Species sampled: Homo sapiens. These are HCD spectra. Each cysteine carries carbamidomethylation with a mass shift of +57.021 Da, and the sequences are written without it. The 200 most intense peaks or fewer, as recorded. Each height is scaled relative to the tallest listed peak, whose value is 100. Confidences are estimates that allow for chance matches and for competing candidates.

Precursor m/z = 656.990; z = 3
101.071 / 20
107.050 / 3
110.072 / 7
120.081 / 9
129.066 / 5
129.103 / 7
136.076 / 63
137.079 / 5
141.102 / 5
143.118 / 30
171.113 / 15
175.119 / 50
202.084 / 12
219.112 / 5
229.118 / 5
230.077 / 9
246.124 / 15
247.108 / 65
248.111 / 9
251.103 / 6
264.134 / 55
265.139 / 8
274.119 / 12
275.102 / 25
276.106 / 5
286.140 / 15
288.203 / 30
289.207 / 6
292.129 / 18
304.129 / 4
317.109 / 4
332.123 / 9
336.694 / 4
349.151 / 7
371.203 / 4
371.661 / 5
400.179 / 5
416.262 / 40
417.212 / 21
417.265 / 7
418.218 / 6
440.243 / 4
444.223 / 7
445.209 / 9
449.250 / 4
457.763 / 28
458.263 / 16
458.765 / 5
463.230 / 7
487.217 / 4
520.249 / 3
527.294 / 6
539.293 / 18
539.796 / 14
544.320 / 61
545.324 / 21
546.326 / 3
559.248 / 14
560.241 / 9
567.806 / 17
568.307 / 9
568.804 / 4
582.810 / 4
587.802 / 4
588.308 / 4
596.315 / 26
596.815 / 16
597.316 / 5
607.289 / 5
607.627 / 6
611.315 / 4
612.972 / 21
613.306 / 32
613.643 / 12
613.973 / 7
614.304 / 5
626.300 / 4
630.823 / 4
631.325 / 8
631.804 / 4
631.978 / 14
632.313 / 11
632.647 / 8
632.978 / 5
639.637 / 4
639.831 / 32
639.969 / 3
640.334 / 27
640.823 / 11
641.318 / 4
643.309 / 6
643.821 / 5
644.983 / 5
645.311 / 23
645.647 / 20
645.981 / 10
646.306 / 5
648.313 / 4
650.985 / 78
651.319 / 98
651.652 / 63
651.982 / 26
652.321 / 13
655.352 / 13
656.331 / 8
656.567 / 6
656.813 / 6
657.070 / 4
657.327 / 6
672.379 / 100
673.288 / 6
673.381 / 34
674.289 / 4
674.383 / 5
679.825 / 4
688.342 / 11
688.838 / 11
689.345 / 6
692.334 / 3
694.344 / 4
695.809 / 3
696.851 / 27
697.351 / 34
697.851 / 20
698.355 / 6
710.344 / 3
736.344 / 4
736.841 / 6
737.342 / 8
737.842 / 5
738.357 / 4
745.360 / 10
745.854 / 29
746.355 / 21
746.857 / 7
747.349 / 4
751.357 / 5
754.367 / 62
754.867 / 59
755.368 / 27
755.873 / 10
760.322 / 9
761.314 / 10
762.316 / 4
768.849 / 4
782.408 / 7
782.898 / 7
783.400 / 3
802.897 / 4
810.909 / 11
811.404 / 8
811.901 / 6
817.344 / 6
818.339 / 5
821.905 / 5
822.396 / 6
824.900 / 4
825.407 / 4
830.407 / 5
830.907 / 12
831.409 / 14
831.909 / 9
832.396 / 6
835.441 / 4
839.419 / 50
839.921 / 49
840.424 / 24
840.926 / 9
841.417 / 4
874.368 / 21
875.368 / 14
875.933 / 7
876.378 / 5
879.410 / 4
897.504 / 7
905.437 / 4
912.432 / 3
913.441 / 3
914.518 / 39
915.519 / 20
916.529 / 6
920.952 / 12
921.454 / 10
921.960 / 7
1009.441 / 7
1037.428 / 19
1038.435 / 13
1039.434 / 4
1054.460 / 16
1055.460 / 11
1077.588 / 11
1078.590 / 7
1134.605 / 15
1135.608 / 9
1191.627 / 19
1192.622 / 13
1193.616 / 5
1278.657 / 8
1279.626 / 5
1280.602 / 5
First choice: QYGLDNSGGYKQQQLRN
Estimated probability: 99%
Also possible: none found
Formula: C83H129N27O29 | Calculated monoisotopic mass: 1967.9450 Da | Intensity explained: 62% | Bond coverage: 10 of 16 | Observed mass: 1967.948 Da
Explained peaks: a1 at 101.071; imm(Y) at 136.076; imm(Y) 13C at 137.079; internal-GL-CO at 143.118; internal-GL at 171.113; internal-NS at 202.084; internal-LD at 229.118; internal-DN at 230.077; a2 at 264.134; a2 13C at 265.139; b2-H2O at 274.119; b2-NH3 at 275.102; b2-NH3 13C at 276.106; internal-GLD at 286.140; b2 at 292.129; internal-DNS at 317.109; b3-NH3 at 332.123; b3 at 349.151; b4-H2O at 444.223; b4-NH3 at 445.209; y7-NH3 2+ at 449.250; y7 2+ at 457.763; y7 2+ 13C at 458.263; y7 2+ 13C2 at 458.765; y8 2+ at 539.293; y8 2+ 13C at 539.796; b5-H2O at 559.248; b5-NH3 at 560.241; y9 2+ at 567.806; y9 2+ 13C at 568.307; y9 2+ 13C2 at 568.804; y10-NH3 2+ at 587.802; y10-NH3 2+ 13C at 588.308; y10 2+ at 596.315; y10 2+ 13C at 596.815; y10 2+ 13C2 at 597.316; y16 3+ at 614.304; y11-H2O 2+ at 630.823; y11 2+ at 639.831; y11 2+ 13C at 640.334; prec-H2O 3+ at 650.985; prec-H2O 3+ 13C at 651.319; prec-H2O 3+ 13C2 at 651.652; prec-H2O 3+ 13C3 at 651.982; y12-NH3 2+ at 688.342; y12-NH3 2+ 13C at 688.838; y12-NH3 2+ 13C2 at 689.345; y12 2+ at 696.851; y12 2+ 13C at 697.351; y12 2+ 13C2 at 697.851; y12 2+ 13C3 at 698.355; y13-H2O 2+ at 745.360; y13-NH3 2+ at 745.854; y13-NH3 2+ 13C at 746.355; y13-NH3 2+ 13C2 at 746.857; y13 2+ at 754.367; y13 2+ 13C at 754.867; y13 2+ 13C2 at 755.368; y13 2+ 13C3 at 755.873; b7-H2O at 760.322; b7-NH3 at 761.314; b7-NH3 13C at 762.316; y14 2+ at 810.909; y14 2+ 13C at 811.404; y14 2+ 13C2 at 811.901; b8-H2O at 817.344; y15-H2O 2+ at 830.407; y15-NH3 2+ at 830.907; y15-NH3 2+ 13C at 831.409; y15-NH3 2+ 13C2 at 831.909; b15-NH3 2+ at 832.396; y15 2+ at 839.419; y15 2+ 13C at 839.921; y15 2+ 13C2 at 840.424; y15 2+ 13C3 at 840.926; b9-H2O at 874.368; b9-H2O 13C at 875.368; b9-H2O 13C2 at 876.378; y16-NH3 2+ at 912.432; y7 at 914.518; y7 13C at 915.519; y7 13C2 at 916.529; y16 2+ at 920.952; y16 2+ 13C at 921.454; y16 2+ 13C2 at 921.960; b10-H2O at 1037.428; b10-H2O 13C at 1038.435; b10-H2O 13C2 at 1039.434; y8 at 1077.588; y8 13C at 1078.590; y9 at 1134.605; y9 13C at 1135.608; y10 at 1191.627; y10 13C at 1192.622; y10 13C2 at 1193.616; y11 at 1278.657